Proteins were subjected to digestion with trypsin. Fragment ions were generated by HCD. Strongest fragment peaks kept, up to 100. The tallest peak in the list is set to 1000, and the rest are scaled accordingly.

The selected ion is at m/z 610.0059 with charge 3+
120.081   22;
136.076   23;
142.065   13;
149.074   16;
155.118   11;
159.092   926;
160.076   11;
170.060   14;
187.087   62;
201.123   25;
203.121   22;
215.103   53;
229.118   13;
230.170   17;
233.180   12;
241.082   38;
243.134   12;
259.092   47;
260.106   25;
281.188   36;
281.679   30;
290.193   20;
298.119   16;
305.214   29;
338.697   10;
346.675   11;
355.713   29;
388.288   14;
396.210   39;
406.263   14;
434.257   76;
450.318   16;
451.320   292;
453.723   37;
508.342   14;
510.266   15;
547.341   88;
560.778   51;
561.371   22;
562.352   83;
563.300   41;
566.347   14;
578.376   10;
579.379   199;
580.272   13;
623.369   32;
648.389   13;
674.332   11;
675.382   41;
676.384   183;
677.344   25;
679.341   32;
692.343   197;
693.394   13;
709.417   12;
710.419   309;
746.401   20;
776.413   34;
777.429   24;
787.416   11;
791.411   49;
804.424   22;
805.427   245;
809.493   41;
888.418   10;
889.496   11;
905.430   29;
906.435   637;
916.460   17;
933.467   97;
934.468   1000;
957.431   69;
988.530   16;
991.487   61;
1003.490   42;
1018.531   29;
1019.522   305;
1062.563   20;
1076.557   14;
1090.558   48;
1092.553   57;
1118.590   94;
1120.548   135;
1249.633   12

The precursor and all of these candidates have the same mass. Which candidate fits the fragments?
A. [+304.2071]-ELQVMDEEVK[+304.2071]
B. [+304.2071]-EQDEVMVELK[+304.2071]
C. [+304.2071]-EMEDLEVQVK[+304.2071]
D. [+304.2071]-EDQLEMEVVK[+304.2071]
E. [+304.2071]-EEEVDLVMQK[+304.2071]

Answer: E
Ion types: b and y; matched: 3 for A, 3 for B, 2 for C, 3 for D and 14 for E.

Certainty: 0.99
Marked peaks: y2-NH3²⁺ (281.679) | y2²⁺ (290.193) | whole tag (305.214) | y3²⁺ (355.713) | a1 (406.263) | b1 (434.257) | y1 (451.320) | y2-H2O (561.371) | y2-NH3 (562.352) | b2 (563.300) | y2 (579.379) | b3-H2O (674.332) | b3 (692.343) | y3-NH3 (693.394) | y3 (710.419) | b4 (791.411) | y4 (809.493) | b5 (906.435) | b6 (1019.522) | b7 (1118.590) | b8 (1249.633)